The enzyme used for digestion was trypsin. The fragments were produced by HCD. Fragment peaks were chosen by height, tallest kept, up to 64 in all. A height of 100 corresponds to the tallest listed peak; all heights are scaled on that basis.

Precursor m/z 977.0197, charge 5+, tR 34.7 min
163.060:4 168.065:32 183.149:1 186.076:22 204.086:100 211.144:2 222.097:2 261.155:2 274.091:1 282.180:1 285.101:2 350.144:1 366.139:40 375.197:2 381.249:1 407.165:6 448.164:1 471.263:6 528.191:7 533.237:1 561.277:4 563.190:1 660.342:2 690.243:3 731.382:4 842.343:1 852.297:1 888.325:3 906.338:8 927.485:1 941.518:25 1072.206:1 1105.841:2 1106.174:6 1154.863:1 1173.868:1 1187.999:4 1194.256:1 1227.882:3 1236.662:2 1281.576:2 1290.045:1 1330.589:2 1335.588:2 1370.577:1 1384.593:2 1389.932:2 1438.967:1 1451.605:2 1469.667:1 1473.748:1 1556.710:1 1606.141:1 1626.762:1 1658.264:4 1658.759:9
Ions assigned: none made
ID: none found
Measured neutral mass: 4880.062 Da